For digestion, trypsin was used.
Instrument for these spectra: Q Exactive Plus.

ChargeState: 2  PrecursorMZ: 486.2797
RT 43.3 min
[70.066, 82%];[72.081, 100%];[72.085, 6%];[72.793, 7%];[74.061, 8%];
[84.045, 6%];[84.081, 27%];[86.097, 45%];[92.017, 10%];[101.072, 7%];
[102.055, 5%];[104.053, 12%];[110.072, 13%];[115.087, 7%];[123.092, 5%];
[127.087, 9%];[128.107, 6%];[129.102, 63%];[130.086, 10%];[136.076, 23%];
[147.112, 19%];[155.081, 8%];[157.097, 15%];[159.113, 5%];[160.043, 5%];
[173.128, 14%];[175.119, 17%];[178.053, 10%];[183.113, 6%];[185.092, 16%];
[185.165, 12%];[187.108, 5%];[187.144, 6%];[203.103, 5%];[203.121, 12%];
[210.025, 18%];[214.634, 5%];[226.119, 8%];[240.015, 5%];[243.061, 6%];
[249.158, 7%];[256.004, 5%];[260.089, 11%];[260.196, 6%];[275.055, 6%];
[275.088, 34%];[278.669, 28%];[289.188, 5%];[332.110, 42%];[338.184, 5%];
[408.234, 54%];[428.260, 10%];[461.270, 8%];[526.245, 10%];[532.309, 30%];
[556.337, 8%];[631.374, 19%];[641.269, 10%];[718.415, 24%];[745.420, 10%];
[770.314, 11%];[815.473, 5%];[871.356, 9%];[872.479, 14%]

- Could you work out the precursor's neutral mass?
  970.545 Da, calculated as (m/z − 1.00728) × 2.

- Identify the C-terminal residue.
  Residue: lysine (K).

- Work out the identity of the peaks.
  147.112 = y1; 289.188 = y3; 461.270 = y5; 532.309 = y6; 631.374 = y7; 718.415 = y8; 815.473 = y9; 408.234 = y9²⁺; 872.479 = y10; 157.097 = b2; 130.086 = y1-NH3; 129.102 = a2; 127.087 = internal GP-CO; 155.081 = internal GP; 159.113 = internal SV-CO; 185.092 = internal PS; 187.108 = internal SV; 70.066 = immonium P; 72.081 = immonium V; 74.061 = immonium T; 84.081 = immonium K-NH3

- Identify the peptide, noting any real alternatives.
  VGPSVATAAAK (confident)

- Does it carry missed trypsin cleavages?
  Zero missed sites.

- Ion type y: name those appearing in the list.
  y1, y3, y5, y6, y7, y8, y9 and y10.

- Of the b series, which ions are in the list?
  b2.